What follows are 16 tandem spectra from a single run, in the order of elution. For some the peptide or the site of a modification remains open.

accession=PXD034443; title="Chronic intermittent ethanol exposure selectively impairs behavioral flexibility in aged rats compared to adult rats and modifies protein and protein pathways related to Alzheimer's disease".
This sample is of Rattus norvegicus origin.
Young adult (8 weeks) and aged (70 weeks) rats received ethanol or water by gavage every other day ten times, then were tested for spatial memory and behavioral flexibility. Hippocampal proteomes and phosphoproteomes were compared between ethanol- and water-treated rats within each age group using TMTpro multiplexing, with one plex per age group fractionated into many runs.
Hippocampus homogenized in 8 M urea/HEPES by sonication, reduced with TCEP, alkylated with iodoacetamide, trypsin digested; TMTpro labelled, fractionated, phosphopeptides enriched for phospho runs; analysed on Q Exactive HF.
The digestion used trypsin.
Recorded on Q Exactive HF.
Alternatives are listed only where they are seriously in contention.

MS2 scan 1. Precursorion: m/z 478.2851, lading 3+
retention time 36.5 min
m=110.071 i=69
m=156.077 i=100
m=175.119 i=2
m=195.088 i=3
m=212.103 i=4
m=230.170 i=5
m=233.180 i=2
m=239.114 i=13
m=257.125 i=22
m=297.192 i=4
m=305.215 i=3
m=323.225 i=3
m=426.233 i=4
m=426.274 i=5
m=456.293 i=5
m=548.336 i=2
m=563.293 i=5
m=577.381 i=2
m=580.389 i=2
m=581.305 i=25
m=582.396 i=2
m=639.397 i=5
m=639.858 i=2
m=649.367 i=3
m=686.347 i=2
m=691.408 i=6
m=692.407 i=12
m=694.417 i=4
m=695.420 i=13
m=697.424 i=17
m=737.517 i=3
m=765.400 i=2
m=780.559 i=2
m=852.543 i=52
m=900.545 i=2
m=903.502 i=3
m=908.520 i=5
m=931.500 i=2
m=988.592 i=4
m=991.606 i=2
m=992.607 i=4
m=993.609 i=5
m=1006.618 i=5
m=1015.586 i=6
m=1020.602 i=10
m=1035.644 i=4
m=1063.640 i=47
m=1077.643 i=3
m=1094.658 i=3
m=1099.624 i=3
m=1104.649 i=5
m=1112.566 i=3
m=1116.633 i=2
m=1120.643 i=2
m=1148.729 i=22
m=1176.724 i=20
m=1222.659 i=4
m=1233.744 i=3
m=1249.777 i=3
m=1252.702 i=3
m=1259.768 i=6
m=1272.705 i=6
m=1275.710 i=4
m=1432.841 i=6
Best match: (tmtpro)-K(tmtpro)DTAAYR (40%)
Peaks accounted for: 852.543 = b2 | 581.305 = y5 | 1432.841 = parent | 1006.618 = b4-H2O | 563.293 = y5-H2O | 305.215 = whole tag | 737.517 = b1 | 175.119 = y1 | 548.336 = b5²⁺

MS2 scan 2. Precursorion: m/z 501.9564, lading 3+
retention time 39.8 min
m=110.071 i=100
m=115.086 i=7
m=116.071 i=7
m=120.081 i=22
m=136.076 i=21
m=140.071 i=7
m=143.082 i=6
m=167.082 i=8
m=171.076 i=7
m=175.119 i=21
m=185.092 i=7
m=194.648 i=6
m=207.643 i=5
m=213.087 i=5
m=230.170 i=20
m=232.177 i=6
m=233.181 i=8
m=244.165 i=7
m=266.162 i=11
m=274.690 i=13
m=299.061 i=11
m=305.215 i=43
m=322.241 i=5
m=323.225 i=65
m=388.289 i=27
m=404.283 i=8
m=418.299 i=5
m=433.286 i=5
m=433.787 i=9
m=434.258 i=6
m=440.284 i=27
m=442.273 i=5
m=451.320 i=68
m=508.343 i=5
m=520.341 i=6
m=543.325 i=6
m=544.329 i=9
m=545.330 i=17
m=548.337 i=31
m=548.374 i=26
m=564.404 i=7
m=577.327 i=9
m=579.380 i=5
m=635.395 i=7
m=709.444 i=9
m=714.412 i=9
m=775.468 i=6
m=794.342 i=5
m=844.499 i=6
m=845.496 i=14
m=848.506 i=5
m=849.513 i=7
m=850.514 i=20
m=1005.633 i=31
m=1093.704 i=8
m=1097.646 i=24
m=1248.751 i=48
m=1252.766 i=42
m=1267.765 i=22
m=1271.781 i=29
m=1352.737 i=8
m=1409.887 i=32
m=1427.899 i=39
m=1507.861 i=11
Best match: no peptide assigned

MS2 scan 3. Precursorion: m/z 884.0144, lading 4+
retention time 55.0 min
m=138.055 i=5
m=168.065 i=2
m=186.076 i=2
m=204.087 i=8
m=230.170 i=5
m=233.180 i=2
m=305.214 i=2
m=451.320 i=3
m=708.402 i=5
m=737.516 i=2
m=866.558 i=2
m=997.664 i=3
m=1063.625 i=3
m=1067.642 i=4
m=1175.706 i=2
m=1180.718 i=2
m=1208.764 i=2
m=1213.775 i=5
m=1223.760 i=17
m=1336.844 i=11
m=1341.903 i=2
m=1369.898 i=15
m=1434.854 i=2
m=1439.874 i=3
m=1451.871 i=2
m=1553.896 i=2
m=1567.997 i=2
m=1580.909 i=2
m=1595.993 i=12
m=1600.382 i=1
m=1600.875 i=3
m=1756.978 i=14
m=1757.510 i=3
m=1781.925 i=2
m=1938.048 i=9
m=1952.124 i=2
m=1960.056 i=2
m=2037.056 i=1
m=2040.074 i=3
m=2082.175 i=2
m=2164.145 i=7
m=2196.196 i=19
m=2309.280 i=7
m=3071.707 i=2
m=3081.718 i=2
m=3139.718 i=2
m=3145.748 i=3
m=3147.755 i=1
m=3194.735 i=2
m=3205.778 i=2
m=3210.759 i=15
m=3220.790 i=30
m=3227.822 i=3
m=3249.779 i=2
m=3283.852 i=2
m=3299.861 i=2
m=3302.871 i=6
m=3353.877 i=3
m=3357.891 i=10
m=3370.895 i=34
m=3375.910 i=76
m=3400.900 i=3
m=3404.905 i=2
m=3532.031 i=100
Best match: (tmtpro)-K(tmtpro)EAK(tmtpro)PEPMEEDLPENK(tmtpro)K(tmtpro) (99%)
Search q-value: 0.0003
Protein's organism: Rattus norvegicus
Order taken from the database: A3-K4, P5-E6, P7-E9, P13-E14, N15-K16
Peaks accounted for: 1223.760 = y5 | 1369.898 = b4 | 1595.993 = b6 | 1336.844 = y6 | 1938.048 = y11 | 2164.145 = y13 | 451.320 = y1 | 997.664 = y3 | 1434.854 = y7-NH3 | 305.214 = whole tag | 1580.909 = y8 | 1451.871 = y7 | 737.516 = b1 | 1341.903 = a4 | 866.558 = b2 | 1567.997 = a6 | 2082.175 = b10

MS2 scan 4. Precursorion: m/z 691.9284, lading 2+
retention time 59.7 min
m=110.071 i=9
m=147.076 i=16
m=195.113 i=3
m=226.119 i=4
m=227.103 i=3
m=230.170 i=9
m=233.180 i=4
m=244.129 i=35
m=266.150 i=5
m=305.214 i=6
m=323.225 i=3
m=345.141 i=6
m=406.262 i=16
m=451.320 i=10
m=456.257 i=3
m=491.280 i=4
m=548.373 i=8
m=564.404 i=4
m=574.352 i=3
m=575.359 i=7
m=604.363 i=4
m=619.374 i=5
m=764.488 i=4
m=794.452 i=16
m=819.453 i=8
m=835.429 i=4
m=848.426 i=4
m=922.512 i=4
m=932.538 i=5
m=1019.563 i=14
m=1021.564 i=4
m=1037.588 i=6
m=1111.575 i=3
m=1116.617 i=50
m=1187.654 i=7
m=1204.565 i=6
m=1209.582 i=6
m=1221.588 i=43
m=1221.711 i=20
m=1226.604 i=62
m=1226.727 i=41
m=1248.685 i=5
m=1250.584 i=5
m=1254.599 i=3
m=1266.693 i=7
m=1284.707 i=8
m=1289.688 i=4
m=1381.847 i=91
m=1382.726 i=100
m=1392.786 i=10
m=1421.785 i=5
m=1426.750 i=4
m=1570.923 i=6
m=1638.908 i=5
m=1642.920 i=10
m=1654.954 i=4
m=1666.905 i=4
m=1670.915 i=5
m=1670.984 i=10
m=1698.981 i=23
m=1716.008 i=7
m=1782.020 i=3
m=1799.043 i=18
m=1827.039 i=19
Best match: unassigned

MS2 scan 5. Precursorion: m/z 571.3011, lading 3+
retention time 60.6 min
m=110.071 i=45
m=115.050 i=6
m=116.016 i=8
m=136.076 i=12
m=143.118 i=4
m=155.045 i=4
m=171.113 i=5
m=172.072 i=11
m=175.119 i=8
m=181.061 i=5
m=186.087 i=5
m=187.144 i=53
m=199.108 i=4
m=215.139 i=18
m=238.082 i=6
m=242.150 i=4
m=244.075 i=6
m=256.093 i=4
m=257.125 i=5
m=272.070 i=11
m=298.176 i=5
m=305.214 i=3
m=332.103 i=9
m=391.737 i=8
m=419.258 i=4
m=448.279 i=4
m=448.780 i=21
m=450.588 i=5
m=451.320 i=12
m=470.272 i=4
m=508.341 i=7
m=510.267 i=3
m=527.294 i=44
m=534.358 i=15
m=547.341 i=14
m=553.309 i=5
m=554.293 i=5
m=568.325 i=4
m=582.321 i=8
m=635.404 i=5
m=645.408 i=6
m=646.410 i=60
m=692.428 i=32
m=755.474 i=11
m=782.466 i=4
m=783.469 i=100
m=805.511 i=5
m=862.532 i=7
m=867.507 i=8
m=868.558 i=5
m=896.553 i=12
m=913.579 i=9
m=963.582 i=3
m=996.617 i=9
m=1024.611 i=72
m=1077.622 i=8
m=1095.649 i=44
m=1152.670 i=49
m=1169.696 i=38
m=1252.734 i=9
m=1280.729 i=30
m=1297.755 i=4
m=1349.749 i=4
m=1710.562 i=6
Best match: unassigned

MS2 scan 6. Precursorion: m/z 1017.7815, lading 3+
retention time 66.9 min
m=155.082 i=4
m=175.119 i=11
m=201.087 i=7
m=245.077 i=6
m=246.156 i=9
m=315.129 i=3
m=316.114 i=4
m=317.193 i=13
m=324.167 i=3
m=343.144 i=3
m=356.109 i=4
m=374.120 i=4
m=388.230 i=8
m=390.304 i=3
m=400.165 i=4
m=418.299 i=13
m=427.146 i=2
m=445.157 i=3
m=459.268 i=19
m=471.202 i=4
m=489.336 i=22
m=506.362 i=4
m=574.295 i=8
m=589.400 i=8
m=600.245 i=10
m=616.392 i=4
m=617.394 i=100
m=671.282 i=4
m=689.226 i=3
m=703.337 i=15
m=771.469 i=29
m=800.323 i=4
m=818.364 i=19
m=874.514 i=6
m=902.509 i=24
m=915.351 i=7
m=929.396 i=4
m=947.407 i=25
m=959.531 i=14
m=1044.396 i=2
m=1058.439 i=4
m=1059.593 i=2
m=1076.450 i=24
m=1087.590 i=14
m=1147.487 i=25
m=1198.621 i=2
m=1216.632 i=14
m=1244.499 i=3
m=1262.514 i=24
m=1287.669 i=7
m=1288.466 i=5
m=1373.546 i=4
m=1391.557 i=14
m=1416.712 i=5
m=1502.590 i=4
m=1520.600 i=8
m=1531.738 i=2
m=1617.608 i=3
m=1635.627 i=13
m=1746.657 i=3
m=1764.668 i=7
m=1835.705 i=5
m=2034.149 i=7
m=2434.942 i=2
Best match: (tmtpro)-LAQPGMGGAEAEDEEDAEEDEDAAAAR (99%)
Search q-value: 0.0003
Protein's organism: Rattus norvegicus
Order taken from the database: P4-G5, G8-A9
Peaks accounted for: 617.394 = b3 | 771.469 = b5 | 1147.487 = y11 | 947.407 = y9 | 902.509 = b6 | 1262.514 = y12 | 1076.450 = y10 | 489.336 = b2 | 459.268 = y5 | 818.364 = y8 | 703.337 = y7 | 1216.632 = b10 | 1391.557 = y13 | 1087.590 = b9 | 959.531 = b7 | 418.299 = b1 | 317.193 = y3 | 1635.627 = y15 | 175.119 = y1 | 246.156 = y2 | 589.400 = a3 | 388.230 = y4 | 1520.600 = y14 | 574.295 = y6 | 201.087 = int. AE | 1764.668 = y16 | 1287.669 = b11 | 245.077 = int. ED | 874.514 = a6 | 1416.712 = b12 | 1835.705 = y17 | 1373.546 = y13-H2O | 356.109 = int. EDE-H2O | 929.396 = y9-H2O | 400.165 = int. PGMGG | 1058.439 = y10-H2O | 155.082 = int. PG | 1502.590 = y14-H2O | 471.202 = int. PGMGGA | 374.120 = int. EDE | 316.114 = int. AED | 343.144 = int. PGMG | 315.129 = int. GGAE | 390.304 = a1 | 1244.499 = y12-H2O | 1746.657 = y16-H2O | 1617.608 = y15-H2O | 445.157 = int. EAED | 1198.621 = b10-H2O | 1531.738 = b13 | 2434.942 = y24 | 1059.593 = a9

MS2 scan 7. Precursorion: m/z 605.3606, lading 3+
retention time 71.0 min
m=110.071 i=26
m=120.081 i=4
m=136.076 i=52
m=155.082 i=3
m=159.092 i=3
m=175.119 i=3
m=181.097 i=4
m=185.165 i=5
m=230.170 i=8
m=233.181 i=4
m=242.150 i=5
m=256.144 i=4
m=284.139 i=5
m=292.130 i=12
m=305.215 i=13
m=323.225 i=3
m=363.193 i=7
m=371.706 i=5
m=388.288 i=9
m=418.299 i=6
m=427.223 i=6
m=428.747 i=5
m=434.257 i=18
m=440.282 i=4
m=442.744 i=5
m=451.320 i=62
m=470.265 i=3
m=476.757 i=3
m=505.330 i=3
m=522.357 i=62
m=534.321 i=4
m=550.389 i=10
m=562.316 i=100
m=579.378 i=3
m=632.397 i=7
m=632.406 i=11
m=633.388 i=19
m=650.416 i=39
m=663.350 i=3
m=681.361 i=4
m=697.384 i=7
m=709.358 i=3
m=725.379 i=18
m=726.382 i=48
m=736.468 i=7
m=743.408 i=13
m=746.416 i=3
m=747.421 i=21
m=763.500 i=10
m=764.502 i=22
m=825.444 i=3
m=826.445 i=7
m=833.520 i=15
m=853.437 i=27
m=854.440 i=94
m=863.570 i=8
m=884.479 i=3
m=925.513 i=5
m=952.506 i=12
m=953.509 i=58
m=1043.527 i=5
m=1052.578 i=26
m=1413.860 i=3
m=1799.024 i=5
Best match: (tmtpro)-EQYQVVIQAK(tmtpro) (99%)
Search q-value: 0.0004
Order taken from the database: none
Peaks accounted for: 562.316 = b2 | 522.357 = y2 | 451.320 = y1 | 136.076 = imm Y | 650.416 = y3 | 853.437 = b4 | 633.388 = y3-NH3 | 725.379 = b3 | 434.257 = b1 | 305.215 = whole tag | 952.506 = b5 | 292.130 = int. QY | 632.406 = y3-H2O | 763.500 = y4 | 697.384 = a3 | 242.150 = int. IQ | 534.321 = a2 | 825.444 = a4 | 505.330 = y2-NH3

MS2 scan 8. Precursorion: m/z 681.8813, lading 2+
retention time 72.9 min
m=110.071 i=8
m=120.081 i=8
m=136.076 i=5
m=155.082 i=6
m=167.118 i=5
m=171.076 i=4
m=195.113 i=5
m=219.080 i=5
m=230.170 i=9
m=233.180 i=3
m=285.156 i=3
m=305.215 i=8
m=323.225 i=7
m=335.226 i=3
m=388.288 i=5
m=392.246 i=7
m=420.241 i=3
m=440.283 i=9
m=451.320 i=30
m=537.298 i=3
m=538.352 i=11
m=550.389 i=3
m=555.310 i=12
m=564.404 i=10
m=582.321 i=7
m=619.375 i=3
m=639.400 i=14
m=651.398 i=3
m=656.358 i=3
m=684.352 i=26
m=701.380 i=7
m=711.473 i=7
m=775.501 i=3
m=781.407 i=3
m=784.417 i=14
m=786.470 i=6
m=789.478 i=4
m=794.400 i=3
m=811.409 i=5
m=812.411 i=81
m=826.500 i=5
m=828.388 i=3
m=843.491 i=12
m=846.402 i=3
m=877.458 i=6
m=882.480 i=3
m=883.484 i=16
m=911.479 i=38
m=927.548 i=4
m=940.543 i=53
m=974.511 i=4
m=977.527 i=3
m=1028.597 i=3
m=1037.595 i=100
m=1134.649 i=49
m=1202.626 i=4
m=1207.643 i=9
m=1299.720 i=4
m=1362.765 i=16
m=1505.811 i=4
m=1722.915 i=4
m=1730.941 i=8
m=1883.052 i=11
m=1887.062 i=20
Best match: no reliable match

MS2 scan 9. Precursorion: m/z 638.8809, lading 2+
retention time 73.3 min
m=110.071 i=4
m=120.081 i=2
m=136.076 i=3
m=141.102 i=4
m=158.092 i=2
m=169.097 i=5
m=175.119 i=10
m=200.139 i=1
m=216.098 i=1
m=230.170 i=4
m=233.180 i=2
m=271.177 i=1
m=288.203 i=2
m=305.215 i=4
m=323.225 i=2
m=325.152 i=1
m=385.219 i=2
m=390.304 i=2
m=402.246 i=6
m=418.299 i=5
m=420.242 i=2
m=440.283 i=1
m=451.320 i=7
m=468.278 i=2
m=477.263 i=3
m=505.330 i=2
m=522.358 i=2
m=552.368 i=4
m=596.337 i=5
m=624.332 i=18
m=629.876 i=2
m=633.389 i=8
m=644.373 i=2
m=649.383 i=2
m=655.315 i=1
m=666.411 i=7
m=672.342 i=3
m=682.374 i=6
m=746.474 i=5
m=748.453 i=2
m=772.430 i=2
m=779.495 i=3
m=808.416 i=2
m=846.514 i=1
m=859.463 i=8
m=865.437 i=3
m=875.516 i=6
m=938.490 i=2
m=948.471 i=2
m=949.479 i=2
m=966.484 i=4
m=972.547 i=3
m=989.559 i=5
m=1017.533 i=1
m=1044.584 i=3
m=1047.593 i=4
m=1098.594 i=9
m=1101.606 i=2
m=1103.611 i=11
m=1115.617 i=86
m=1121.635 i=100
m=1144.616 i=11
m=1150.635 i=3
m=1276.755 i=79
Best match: (tmtpro)-LSQLENLR (90%)
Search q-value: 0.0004
Protein's organism: Rattus norvegicus
Order taken from the database: none
Peaks accounted for: 1276.755 = parent | 175.119 = y1 | 859.463 = y7 | 633.389 = b3 | 402.246 = y3 | 875.516 = b5 | 746.474 = b4 | 418.299 = b1 | 989.559 = b6 | 305.215 = whole tag | 505.330 = b2 | 158.092 = y1-NH3 | 385.219 = y3-NH3 | 390.304 = a1 | 772.430 = y6 | 288.203 = y2 | 644.373 = y5 | 629.876 = parent-H2O²⁺ | 271.177 = y2-NH3
Probable second peptide in the scan: (tmtpro)-DGFPSGTPALNTK(tmtpro) (3+), giving 451.320 = y1 | 477.263 = b2 | 552.368 = y2 | 624.332 = b3 | 666.411 = y3 | 779.495 = y4 | 808.416 = b5 | 865.437 = b6 | 966.484 = b7

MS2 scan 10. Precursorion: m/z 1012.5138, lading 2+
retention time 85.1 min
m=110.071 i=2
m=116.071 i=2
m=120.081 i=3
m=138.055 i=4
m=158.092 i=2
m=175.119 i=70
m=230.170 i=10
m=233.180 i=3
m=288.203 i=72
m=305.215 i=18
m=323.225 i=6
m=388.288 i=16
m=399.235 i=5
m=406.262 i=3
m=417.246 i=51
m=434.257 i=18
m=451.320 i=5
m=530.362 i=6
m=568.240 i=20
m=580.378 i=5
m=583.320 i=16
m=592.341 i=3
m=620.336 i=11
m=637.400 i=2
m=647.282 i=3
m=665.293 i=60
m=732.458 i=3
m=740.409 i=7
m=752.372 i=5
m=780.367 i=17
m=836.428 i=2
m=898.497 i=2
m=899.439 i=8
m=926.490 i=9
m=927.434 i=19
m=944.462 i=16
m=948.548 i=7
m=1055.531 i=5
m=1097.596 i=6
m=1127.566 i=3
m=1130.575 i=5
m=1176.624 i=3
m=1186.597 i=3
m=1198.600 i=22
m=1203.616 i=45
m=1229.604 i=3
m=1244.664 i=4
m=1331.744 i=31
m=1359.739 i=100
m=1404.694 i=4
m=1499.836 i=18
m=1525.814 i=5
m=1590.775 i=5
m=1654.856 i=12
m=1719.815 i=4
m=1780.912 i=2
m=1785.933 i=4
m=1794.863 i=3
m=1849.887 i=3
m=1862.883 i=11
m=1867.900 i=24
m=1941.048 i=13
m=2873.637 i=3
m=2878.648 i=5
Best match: no confident match

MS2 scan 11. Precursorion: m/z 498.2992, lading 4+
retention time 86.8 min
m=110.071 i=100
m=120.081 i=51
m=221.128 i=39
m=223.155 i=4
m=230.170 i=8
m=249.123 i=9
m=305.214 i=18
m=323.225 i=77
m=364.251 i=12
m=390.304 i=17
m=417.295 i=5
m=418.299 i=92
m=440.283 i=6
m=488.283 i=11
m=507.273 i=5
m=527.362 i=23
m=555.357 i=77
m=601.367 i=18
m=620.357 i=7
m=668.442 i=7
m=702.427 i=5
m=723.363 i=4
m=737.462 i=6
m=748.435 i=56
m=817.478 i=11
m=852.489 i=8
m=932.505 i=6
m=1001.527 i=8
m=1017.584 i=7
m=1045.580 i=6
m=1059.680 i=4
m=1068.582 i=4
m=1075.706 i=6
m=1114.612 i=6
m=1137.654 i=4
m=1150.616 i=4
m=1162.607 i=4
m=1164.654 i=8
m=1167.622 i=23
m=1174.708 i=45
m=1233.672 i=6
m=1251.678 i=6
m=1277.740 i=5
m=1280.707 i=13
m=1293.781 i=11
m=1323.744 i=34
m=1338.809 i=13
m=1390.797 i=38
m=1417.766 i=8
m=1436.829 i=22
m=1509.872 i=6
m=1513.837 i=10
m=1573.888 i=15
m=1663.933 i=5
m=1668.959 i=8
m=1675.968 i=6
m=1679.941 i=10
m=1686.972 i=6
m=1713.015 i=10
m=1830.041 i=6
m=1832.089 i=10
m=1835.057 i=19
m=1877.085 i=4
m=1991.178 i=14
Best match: no confident match

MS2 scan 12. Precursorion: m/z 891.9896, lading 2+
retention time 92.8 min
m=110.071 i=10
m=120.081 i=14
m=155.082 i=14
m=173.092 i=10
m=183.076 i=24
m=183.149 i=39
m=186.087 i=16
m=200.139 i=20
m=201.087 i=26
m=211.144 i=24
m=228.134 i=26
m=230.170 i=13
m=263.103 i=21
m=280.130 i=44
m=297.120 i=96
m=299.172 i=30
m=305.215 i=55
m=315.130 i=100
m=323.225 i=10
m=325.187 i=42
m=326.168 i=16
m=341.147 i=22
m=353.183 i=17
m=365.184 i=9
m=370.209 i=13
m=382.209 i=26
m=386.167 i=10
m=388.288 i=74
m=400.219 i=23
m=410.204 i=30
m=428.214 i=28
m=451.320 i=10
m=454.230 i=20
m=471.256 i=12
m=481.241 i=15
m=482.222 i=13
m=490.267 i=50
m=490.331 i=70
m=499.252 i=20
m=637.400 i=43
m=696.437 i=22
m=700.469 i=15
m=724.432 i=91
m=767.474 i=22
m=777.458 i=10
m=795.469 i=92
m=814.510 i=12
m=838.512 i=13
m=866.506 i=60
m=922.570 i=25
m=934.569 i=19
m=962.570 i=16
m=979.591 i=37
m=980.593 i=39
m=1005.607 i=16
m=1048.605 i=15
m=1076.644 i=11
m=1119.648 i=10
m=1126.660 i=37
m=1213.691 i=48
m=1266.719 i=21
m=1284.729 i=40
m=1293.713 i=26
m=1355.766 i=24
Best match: unassigned

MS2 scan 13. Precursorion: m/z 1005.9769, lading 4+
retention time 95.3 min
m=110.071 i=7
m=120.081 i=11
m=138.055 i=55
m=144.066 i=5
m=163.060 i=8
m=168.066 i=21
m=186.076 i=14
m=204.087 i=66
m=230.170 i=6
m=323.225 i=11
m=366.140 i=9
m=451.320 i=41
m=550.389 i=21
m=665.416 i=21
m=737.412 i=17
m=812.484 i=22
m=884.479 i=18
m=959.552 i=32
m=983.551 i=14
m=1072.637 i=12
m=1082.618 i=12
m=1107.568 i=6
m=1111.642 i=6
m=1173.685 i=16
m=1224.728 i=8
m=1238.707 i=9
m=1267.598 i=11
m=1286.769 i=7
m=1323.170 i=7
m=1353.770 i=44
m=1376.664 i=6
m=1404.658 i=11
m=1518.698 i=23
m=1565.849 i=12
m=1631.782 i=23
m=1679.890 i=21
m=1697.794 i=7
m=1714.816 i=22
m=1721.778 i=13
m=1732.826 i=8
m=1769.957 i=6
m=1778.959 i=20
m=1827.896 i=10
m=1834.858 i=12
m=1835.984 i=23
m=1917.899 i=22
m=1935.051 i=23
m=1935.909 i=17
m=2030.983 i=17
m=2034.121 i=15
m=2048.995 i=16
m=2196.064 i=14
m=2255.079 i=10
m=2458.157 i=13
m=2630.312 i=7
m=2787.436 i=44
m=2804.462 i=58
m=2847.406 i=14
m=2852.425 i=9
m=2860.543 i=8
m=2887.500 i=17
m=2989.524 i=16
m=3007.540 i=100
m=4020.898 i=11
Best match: no reliable match

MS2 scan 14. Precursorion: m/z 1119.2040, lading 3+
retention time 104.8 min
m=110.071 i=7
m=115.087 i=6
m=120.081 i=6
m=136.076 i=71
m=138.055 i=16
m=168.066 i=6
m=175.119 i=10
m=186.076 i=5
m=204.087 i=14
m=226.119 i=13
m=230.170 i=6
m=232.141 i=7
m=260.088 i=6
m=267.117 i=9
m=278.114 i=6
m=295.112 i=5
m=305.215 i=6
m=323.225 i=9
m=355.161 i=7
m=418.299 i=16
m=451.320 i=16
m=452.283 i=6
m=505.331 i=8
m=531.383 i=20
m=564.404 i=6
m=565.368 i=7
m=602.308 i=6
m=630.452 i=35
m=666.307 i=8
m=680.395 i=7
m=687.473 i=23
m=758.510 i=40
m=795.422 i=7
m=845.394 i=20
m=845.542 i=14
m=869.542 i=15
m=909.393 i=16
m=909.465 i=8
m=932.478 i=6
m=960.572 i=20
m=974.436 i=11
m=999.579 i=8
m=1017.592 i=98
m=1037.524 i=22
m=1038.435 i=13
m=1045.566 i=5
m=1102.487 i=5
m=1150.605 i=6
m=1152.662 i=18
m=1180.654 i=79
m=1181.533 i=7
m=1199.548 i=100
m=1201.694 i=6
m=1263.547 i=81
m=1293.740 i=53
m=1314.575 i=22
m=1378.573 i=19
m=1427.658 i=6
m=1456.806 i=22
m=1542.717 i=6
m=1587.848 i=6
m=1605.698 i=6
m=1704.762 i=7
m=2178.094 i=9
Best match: (tmtpro)-LLVGASDGYLYMYNLDPQEGGEC(cam)ALM(ox)R (99%)
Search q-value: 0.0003
Protein's organism: Rattus norvegicus
Order taken from the database: N14-L15, P17-Q18, G20-E22, C23-M26
Peaks accounted for: 1199.548 = y11-CH4SO | 1017.592 = b8 | 1263.547 = y11 | 1180.654 = b9 | 136.076 = imm Y | 1293.740 = b10 | 758.510 = b5 | 630.452 = b3 | 687.473 = b4 | 1314.575 = y12-CH4SO | 1456.806 = b11 | 531.383 = b2 | 845.394 = y8-CH4SO | 960.572 = b7 | 1378.573 = y12 | 1152.662 = a9 | 909.393 = y8 | 418.299 = b1 | 845.542 = b6 | 1038.435 = y9 | 226.119 = int. PQ | 974.436 = y9-CH4SO | 175.119 = y1 | 267.117 = int. YM-CO | 999.579 = b8-H2O | 666.307 = y5 | 1704.762 = y15-CH4SO | 355.161 = int. PQE | 260.088 = int. SDG | 1587.848 = b12 | 278.114 = int. YN | 1605.698 = y14 | 602.308 = y5-CH4SO | 305.215 = whole tag | 1427.658 = y13-CH4SO | 295.112 = int. YM

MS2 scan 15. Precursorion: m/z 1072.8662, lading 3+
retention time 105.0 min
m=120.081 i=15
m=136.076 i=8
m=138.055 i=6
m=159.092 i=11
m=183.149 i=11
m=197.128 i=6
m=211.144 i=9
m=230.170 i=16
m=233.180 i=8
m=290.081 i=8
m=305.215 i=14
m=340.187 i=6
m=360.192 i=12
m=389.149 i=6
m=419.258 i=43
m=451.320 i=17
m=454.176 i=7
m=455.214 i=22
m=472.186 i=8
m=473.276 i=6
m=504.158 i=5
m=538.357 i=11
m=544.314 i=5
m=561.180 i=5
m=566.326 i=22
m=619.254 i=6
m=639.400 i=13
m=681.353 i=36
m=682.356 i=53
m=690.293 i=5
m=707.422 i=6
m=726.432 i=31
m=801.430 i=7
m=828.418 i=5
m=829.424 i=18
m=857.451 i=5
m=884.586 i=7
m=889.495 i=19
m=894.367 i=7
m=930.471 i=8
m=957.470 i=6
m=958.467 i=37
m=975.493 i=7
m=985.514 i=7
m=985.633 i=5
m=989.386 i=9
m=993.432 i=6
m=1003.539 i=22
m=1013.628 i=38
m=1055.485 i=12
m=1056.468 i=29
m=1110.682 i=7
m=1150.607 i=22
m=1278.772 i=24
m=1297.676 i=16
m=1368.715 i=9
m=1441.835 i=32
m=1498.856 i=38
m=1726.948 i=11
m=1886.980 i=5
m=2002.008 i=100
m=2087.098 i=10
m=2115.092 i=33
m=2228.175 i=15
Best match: unassigned

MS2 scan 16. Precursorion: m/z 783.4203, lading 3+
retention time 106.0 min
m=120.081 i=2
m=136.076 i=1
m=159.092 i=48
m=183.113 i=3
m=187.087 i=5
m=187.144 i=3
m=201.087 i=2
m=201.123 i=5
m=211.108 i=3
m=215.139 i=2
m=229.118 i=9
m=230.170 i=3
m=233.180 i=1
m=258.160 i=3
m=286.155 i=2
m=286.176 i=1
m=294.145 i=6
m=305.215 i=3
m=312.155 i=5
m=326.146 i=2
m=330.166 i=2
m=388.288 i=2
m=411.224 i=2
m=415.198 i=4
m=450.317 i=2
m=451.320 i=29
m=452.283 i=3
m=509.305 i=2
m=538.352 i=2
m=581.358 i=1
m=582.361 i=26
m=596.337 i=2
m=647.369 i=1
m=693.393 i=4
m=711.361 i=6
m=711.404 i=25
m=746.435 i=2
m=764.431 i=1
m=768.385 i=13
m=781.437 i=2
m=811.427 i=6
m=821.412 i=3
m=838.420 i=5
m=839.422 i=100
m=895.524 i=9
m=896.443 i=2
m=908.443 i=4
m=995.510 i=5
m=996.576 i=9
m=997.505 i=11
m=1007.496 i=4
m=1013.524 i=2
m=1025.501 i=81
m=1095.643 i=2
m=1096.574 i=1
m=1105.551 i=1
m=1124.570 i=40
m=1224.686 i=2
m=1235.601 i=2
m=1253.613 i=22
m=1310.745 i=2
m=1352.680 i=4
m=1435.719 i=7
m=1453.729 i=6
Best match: (tmtpro)-FGSDGAWVEVTLAEMK(tmtpro) (99%)
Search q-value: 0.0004
Protein's organism: Rattus norvegicus
Order taken from the database: L12-A13
Peaks accounted for: 839.422 = b6 | 1025.501 = b7 | 159.092 = imm W | 1124.570 = b8 | 451.320 = y1 | 582.361 = y2 | 711.404 = y3 | 1253.613 = b9 | 768.385 = b5 | 997.505 = a7 | 895.524 = y5 | 996.576 = y6 | 229.118 = int. VE | 1435.719 = b11-H2O | 1453.729 = b11 | 811.427 = a6 | 711.361 = b4 | 312.155 = int. EVT-H2O | 201.123 = int. VT | 693.393 = y3-H2O | 1007.496 = b7-H2O | 1352.680 = b10 | 415.198 = int. WVE | 305.215 = whole tag | 452.283 = b1 | 183.113 = int. VT-H2O | 211.108 = int. VE-H2O | 821.412 = b6-H2O | 187.144 = int. TL-CO | 258.160 = int. WV-CO | 1095.643 = y7 | 286.155 = int. WV | 215.139 = int. TL | 120.081 = imm F | 596.337 = b3 | 1224.686 = y8 | 330.166 = int. EVT | 509.305 = b2 | 201.087 = int. AE | 1235.601 = b9-H2O | 764.431 = y4-H2O | 286.176 = int. TLA | 1096.574 = a8